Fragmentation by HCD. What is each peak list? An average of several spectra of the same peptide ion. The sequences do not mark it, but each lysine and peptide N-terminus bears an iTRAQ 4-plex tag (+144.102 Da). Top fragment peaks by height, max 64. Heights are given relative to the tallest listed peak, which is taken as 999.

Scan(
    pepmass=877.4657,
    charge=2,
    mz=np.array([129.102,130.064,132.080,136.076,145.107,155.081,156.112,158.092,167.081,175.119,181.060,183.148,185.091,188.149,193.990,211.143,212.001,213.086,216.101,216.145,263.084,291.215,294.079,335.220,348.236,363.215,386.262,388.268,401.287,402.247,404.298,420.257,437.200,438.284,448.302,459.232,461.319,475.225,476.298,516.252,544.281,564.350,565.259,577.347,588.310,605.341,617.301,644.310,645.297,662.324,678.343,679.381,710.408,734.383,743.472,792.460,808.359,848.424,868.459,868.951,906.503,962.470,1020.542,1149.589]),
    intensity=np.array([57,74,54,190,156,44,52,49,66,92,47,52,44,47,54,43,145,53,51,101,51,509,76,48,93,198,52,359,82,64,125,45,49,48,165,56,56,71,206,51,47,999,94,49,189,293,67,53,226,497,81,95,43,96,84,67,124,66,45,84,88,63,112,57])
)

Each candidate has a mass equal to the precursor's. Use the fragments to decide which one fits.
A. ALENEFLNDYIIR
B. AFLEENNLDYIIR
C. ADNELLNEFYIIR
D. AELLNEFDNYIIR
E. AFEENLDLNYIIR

AFLEENNLDYIIR, candidate B. b and y ions that find a matching peak: 7 for A, 15 for B, 4 for C, 4 for D and 7 for E.

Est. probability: 99%
Fragment annotation: 136.076 = immonium Y | 145.107 = tag ion | 158.092 = y1-NH3 | 175.119 = y1 | 188.149 = a1 | 216.145 = b1 | 335.220 = a2 | 363.215 = b2 | 401.287 = y3 | 448.302 = a3 | 476.298 = b3 | 564.350 = y4 | 577.347 = a4 | 605.341 = b4 | 679.381 = y5 | 734.383 = b5 | 792.460 = y6 | 848.424 = b6 | 868.459 = prec-H2O++ | 868.951 = prec-NH3++ | 906.503 = y7 | 962.470 = b7 | 1020.542 = y8 | 1149.589 = y9